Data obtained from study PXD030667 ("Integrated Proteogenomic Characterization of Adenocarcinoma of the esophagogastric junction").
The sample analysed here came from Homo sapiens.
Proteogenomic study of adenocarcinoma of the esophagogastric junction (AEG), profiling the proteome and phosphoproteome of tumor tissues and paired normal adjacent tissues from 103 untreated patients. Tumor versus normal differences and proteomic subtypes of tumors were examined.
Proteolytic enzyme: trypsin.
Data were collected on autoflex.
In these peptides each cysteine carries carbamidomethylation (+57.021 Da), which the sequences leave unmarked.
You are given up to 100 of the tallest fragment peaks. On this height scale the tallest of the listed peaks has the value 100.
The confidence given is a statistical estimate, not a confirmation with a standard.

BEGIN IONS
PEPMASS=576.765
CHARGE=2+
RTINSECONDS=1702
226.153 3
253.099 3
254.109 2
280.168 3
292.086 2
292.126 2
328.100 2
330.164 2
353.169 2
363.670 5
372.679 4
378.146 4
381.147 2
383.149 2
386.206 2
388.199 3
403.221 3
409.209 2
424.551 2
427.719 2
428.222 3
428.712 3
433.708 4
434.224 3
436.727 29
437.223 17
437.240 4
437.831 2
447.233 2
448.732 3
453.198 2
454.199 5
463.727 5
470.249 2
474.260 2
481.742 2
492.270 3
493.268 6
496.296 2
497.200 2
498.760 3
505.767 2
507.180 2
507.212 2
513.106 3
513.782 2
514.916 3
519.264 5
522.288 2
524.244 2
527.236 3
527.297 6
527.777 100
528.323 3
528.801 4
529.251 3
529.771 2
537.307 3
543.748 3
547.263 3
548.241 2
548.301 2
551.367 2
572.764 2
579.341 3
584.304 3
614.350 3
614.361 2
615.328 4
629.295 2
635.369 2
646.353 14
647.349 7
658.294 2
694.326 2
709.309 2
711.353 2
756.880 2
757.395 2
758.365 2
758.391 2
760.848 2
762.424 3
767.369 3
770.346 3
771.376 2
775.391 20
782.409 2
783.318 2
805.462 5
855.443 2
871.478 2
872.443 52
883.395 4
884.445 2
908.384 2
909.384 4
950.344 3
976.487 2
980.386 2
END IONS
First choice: S[Phospho]LPELDRDK - almost certain
Molecular formula: C45H78N13O20P
Calculated mass: 1151.5224 Da
Matched intensity: 49%
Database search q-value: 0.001
Protein match: Band 4.1-like protein 1 (EPB41L1, Q9H4G0)
Residues: 639-647
Species: Homo sapiens
Observed mass: 1151.515 Da
Fragment annotation:
527.777 precursor-H3PO4++
872.443 y7+
436.727 y7++
775.391 y6+
646.353 y5+
493.268 y8++
378.146 b3+
280.168 b3-H3PO4+
388.199 y6++
758.365 y6-NH3+
522.288 b5-H3PO4+
507.180 b4+
409.209 b4-H3PO4+
427.719 y7-H2O++